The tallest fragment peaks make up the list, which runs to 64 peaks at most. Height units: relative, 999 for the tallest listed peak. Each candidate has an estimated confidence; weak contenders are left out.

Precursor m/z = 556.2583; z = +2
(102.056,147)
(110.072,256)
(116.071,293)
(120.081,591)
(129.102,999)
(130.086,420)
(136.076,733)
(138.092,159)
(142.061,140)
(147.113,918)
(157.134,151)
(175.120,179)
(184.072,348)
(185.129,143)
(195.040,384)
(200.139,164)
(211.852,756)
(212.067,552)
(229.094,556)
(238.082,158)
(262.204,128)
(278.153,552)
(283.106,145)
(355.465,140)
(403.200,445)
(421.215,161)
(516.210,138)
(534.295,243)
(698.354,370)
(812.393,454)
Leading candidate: NNADYIE(+14.02)MK (prob. 90%)
Modified residues: methylation on E7 | Elemental formula: C47H74N12O17S | Calculated monoisotopic mass: 1110.5016 Da | Explained intensity: 57% | Source protein: Serine-protein kinase RsbW (rsbW, P17904)
Fragment annotation: 129.102 y1-H2O, 130.086 y1-NH3, 136.076 immonium Y, 147.113 y1, 212.067 b2-NH3, 229.094 b2, 278.153 y2, 283.106 b3-NH3, 403.200 y3-H2O, 421.215 y3, 534.295 y4, 812.393 y6

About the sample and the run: The origin of the sample is Bacillus subtilis subsp. subtilis str. 168. Sample details: strain: 168. The protein sample was treated with trypsin for digestion. The instrument was Q Exactive.